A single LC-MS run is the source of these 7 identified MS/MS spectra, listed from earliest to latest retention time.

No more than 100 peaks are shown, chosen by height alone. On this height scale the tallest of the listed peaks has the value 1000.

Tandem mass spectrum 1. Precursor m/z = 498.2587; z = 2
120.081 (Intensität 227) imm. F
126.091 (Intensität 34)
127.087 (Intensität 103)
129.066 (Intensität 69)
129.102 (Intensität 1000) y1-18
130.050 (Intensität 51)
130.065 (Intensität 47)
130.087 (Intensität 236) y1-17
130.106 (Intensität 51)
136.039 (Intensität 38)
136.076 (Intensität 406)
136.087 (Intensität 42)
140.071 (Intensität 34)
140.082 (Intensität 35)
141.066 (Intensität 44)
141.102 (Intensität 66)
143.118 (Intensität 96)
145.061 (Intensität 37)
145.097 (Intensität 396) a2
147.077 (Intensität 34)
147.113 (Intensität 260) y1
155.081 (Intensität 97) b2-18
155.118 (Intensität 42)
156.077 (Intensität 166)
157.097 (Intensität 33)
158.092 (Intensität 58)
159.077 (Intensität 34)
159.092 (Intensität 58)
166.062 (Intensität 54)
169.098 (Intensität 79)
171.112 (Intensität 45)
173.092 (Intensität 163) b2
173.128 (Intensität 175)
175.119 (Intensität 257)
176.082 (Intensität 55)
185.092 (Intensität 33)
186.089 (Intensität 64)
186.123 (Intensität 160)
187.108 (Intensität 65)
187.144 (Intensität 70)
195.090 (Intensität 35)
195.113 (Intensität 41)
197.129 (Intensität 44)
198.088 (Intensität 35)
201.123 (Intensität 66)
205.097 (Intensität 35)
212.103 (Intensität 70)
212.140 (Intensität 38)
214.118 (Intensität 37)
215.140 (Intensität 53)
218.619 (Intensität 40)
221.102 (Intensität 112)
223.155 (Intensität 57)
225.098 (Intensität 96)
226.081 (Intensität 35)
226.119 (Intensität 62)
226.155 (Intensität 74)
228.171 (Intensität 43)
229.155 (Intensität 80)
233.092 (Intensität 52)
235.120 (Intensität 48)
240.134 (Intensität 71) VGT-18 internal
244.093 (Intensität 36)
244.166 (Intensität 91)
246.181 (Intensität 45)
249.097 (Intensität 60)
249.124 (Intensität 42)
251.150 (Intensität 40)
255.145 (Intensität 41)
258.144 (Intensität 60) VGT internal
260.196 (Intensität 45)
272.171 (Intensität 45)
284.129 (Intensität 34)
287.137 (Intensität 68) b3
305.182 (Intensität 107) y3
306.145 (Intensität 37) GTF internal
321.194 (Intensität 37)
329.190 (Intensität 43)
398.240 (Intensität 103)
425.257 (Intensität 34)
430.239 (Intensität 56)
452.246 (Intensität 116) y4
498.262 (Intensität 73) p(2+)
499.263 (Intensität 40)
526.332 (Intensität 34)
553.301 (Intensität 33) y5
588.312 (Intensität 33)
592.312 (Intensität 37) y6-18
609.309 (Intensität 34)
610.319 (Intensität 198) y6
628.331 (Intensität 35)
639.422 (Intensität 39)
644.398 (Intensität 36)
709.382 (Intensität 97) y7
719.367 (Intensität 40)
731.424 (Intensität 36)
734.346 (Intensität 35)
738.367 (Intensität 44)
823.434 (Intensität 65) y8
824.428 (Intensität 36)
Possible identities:
1. TANVGTFGTK | 90%

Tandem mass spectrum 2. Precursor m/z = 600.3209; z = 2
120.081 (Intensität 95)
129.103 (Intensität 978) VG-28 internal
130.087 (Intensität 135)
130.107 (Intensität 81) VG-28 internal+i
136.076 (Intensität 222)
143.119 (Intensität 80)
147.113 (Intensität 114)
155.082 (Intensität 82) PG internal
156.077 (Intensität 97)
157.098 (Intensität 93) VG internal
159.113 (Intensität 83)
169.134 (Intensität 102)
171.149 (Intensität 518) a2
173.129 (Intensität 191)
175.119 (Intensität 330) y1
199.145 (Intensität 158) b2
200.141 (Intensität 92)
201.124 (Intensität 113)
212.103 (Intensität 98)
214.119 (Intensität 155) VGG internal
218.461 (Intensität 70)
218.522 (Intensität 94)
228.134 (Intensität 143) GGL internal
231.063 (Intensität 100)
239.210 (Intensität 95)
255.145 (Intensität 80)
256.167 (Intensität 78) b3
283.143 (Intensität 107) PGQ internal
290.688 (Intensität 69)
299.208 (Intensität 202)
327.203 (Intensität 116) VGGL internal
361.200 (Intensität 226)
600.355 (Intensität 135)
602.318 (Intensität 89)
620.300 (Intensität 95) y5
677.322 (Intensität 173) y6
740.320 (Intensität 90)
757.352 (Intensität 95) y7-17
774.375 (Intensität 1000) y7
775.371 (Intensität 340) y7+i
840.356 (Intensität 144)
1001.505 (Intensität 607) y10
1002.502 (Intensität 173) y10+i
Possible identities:
1. VVGGLPGQTSER | 99%

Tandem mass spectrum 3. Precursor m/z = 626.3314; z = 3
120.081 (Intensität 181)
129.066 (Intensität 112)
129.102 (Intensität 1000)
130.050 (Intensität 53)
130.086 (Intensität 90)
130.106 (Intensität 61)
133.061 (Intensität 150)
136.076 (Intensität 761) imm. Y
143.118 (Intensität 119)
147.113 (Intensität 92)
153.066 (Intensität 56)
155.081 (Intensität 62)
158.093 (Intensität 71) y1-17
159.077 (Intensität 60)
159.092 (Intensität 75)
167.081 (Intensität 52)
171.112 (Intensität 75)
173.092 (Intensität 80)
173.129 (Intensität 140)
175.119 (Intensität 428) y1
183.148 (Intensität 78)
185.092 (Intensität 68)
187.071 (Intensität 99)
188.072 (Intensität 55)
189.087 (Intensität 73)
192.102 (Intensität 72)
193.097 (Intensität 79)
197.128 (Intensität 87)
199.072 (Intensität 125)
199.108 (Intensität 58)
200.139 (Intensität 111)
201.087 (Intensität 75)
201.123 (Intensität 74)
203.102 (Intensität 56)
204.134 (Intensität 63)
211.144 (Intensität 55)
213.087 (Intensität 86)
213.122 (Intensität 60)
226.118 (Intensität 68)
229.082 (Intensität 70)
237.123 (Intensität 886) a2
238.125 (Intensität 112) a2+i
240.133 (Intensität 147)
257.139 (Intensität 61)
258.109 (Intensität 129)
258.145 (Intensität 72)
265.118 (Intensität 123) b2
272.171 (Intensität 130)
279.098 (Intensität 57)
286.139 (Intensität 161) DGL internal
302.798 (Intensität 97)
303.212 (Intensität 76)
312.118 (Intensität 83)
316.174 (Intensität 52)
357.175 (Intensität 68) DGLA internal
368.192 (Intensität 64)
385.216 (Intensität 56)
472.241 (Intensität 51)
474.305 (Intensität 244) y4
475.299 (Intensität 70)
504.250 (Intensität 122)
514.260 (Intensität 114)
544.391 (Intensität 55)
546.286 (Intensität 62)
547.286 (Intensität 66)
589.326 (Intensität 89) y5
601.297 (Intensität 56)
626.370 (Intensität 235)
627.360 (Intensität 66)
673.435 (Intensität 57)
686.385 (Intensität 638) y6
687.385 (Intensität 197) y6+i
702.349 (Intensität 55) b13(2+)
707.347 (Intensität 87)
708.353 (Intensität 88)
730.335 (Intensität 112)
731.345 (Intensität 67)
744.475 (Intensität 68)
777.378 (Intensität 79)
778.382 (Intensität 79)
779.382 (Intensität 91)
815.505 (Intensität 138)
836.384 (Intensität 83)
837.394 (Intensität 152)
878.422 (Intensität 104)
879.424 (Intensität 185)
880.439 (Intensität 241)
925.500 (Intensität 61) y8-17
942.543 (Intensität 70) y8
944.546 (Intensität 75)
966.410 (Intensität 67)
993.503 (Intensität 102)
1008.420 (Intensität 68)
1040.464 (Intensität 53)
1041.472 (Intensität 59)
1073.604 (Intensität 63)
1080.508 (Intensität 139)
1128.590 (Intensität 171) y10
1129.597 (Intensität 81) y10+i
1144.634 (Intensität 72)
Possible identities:
1. TYDGLAKGEQKPDVTVR | 90%

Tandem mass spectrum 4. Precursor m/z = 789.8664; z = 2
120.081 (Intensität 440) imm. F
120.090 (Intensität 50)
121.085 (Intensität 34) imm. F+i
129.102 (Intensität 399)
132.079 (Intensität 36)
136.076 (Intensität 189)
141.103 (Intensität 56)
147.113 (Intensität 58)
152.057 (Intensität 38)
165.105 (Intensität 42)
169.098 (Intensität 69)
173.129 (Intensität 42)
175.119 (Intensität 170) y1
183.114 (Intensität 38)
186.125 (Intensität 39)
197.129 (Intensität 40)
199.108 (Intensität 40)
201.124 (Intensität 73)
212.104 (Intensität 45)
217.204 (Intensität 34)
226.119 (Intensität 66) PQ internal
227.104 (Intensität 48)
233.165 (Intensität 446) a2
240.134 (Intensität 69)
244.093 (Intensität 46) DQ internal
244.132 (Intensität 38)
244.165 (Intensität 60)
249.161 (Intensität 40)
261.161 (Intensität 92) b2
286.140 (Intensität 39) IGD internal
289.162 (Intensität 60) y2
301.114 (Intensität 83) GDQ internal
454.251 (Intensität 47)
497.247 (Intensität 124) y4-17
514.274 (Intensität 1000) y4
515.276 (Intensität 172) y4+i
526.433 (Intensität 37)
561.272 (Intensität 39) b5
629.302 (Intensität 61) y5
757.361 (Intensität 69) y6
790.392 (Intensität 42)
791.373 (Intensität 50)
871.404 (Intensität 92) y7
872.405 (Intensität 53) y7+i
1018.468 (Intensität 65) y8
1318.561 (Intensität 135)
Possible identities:
1. FIGDQFNQDPQNR | 98%

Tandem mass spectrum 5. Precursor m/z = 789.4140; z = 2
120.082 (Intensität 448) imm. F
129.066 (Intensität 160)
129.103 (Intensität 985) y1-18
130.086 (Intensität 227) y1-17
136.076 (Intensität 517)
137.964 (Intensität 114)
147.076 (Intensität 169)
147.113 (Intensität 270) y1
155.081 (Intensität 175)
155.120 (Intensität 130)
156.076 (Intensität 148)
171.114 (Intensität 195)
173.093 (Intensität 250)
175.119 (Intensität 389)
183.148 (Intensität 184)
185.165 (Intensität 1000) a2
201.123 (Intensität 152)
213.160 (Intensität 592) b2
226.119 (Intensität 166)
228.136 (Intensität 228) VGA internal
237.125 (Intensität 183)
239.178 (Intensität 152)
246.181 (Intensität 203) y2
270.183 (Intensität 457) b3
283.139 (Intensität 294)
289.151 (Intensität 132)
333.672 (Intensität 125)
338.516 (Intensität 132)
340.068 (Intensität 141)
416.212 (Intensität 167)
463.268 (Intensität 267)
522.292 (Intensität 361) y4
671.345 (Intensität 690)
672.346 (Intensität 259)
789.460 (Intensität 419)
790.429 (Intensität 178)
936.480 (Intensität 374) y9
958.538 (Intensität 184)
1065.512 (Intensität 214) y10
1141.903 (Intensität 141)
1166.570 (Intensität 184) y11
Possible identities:
1. LVGAATEGGSNVFEVK | 99%

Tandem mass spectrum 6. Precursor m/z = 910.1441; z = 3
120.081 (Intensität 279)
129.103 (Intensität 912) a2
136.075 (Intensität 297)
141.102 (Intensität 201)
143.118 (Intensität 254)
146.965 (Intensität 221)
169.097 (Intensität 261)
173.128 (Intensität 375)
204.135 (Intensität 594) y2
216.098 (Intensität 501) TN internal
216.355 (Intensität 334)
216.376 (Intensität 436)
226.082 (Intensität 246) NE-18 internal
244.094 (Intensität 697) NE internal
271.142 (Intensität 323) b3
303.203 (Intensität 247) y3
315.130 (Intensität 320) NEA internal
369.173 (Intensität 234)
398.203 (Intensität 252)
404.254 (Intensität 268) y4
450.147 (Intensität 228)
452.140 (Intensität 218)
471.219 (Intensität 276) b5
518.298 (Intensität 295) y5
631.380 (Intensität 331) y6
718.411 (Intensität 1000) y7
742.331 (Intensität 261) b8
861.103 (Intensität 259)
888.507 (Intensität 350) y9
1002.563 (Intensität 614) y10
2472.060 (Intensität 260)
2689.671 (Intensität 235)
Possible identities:
1. GVNEAGDVSITNTGLANLNGISLNTVGK | 90%

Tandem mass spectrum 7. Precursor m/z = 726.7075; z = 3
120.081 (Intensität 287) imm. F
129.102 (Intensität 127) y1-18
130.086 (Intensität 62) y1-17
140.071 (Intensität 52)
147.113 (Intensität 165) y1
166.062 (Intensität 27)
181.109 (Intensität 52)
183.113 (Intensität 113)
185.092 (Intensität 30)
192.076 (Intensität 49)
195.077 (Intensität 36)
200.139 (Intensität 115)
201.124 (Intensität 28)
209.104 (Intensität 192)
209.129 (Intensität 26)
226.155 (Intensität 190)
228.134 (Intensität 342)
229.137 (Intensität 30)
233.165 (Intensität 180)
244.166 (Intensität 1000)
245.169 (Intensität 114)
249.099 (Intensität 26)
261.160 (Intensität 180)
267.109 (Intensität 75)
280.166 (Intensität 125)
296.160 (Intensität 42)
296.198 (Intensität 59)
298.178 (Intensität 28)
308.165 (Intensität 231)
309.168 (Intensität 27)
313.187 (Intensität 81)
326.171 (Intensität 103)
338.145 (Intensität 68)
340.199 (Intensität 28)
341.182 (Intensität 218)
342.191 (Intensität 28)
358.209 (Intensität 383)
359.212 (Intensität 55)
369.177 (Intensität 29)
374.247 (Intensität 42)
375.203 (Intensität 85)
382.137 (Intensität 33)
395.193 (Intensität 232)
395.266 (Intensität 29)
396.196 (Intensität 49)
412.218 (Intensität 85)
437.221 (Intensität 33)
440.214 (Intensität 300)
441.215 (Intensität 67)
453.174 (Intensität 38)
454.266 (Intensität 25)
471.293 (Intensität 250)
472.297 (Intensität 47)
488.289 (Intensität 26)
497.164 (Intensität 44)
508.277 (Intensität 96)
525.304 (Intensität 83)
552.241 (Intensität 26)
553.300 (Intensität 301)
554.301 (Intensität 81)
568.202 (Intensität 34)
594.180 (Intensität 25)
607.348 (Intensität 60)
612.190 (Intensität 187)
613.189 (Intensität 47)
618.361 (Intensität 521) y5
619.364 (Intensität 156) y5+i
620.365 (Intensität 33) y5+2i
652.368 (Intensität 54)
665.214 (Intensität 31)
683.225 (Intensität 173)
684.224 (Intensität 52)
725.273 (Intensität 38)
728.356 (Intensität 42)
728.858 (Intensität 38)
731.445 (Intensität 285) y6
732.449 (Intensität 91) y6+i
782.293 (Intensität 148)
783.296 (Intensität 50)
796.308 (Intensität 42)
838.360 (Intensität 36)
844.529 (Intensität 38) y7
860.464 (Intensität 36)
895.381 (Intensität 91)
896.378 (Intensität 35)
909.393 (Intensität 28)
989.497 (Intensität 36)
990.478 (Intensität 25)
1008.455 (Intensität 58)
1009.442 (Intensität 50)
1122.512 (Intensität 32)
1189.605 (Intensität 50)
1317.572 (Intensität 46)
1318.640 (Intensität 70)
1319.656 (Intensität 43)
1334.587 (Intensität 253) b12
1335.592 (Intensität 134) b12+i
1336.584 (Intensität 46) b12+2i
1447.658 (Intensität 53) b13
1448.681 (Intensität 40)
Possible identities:
1. M(+15.99)IQGSRNFPGDDLLVQMIK | 90%

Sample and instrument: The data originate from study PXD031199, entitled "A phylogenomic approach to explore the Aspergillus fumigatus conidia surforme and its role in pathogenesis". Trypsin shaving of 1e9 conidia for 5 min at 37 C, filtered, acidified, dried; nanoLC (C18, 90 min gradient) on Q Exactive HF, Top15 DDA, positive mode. The sample: material: conidial surface peptides (trypsin shaving); medium: potato dextrose agar. The sample was digested using trypsin. Data acquired on Q Exactive HF.